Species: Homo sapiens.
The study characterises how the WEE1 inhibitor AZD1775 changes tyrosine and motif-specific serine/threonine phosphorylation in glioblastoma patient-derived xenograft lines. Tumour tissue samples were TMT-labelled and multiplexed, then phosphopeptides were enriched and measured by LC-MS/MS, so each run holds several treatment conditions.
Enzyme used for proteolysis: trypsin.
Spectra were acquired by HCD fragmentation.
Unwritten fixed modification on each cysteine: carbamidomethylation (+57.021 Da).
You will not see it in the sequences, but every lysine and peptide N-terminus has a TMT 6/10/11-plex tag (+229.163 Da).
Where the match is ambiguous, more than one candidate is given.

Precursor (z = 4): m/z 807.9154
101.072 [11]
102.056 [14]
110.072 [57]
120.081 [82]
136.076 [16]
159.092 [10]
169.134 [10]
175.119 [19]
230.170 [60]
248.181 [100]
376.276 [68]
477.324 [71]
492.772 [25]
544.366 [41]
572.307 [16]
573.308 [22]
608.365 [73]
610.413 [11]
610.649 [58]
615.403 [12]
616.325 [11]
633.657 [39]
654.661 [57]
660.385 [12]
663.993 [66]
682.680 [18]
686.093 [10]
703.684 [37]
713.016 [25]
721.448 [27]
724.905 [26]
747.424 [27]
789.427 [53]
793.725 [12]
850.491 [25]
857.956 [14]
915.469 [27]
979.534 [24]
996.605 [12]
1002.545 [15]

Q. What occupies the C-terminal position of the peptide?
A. K, lysine.

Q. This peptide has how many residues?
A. Length: 20 residues.

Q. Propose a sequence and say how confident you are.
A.
* DIDFLKEEEHDCFLEEIMTK 0.99

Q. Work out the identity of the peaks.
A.
y1: 376.276
y2: 477.324
y3: 608.365
y4: 721.448
y5: 850.491
y6: 979.534
b3: 573.308
b7++: 660.385
b8++: 724.905
b9++: 789.427
b10++: 857.956
b10+++: 572.307
b11++: 915.469
b11+++: 610.649
b12+++: 663.993
b13+++: 713.016
b15+++: 793.725
imm(E): 102.056
imm(H): 110.072
imm(F): 120.081
cleaved tag: 230.170

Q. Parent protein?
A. Inosine-5'-monophosphate dehydrogenase 2 (IMPDH2, P12268), residues 162 to 181.

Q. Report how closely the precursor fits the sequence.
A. theoretical_mz=807.9157; error=-0.4 ppm.